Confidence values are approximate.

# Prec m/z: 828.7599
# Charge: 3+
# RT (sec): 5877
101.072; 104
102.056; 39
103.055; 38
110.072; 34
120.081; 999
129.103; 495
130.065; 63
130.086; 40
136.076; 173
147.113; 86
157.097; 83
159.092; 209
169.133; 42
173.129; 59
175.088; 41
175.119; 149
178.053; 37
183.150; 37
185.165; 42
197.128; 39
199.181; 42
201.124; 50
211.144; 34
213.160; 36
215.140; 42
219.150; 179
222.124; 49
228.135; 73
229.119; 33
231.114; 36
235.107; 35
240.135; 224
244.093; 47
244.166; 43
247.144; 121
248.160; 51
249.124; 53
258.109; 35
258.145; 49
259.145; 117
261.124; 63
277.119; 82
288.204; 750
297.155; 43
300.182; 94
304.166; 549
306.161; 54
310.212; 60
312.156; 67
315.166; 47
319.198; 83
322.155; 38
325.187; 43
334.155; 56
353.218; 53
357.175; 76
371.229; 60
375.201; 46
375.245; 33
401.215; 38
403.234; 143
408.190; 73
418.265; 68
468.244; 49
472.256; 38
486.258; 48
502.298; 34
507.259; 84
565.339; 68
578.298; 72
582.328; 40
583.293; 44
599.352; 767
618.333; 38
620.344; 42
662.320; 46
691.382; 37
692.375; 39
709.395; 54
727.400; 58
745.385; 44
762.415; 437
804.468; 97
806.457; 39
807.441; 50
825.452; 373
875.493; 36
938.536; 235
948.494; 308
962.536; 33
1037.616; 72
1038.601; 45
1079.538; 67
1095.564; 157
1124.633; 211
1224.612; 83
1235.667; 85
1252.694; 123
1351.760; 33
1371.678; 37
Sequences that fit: {"EKLDQLKQEFEFWYPVDLR at M+1": "strong, 90%"}
Modifications: none
Chemical formula: C117H171N27O33
Share of listed intensity explained: 54%
Protein: Leucine--tRNA ligase, cytoplasmic (LARS1, Q9P2J5)
Protein's organism: Homo sapiens
Assignments:
120.081,imm. F
599.352,y5
288.204,y2
762.415,y6
948.494,y7
240.135,b2-H2O
159.092,imm. W
136.076,imm. Y
1095.564,y8
175.119,y1
403.234,y3
101.072,imm. Q
300.182,y5²⁺
1224.612,y9
277.119,int EF
357.175,int LDQ
312.156,int PVD
261.124,int YP
371.229,b3
727.400,b6
334.155,int FW
709.395,b6-H2O
306.161,int FW-CO
353.218,b3-H2O
249.124,int EF-CO
201.124,int LD-CO
468.244,b4-H2O
258.145,b2
486.258,b4
244.093,int DQ
745.385,y6-NH3
169.133,int PV-CO
582.328,y5-NH3
197.128,int PV
102.056,a1
1371.678,y10
258.109,int QE
502.298,y4
229.119,int LD

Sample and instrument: The specimen is from Homo sapiens. enzyme=trypsin. The spectra were recorded with HCD fragmentation.